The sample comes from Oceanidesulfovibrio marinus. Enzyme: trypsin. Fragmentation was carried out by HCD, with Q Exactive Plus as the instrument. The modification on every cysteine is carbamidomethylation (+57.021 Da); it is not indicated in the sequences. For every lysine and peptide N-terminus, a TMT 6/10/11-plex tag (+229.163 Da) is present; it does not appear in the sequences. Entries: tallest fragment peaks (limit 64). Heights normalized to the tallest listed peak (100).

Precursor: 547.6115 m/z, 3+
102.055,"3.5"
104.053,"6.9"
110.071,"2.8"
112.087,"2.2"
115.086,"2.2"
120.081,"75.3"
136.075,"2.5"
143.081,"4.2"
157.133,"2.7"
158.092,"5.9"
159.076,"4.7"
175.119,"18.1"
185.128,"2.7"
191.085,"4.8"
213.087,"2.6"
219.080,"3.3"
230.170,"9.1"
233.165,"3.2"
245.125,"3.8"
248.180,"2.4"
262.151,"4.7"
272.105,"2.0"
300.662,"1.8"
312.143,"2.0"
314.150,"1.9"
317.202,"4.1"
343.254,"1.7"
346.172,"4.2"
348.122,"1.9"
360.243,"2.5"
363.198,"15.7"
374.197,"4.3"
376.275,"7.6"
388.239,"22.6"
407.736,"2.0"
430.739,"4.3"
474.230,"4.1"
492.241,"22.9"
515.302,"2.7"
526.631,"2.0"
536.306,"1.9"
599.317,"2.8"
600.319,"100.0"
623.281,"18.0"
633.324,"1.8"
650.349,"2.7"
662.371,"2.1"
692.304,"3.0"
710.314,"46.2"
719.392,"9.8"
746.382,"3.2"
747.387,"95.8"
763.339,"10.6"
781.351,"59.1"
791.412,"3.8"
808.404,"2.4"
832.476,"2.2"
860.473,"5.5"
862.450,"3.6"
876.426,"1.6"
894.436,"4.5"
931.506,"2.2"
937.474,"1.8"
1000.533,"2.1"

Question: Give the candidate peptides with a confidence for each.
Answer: SAPDFIASMETSR, near certain, 99%

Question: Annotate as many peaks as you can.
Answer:
102.055: imm E
104.053: imm M
112.087: imm R-NH3
120.081: imm F
157.133: int. IA-CO
158.092: y1-NH3
159.076: int. AS
175.119: y1
185.128: int. IA
191.085: int. SM-CO
213.087: int. PD
219.080: int. SM
230.170: intact tag
245.125: y2-NH3
262.151: y2
312.143: y5++
317.202: b1
346.172: y3-NH3
348.122: int. SME
360.243: a2
363.198: y3
388.239: b2
474.230: y4-H2O
492.241: y4
600.319: b4
623.281: y5
692.304: y6-H2O
710.314: y6
719.392: a5
747.387: b5
763.339: y7-H2O
781.351: y7
832.476: a6
860.473: b6
876.426: y8-H2O
894.436: y8
931.506: b7
1000.533: b8-H2O

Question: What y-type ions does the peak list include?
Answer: y1, y2, y3, y4, y5, y6, y7 and y8.

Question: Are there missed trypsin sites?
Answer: None present.

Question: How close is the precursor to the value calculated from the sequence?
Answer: The calculated m/z equals 547.6099; accordingly, the error equals +2.9 ppm.

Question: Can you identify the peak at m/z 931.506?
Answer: m/z 931.506 is identified as b7, representing the first 7 residues (SAPDFIA), charge 1+.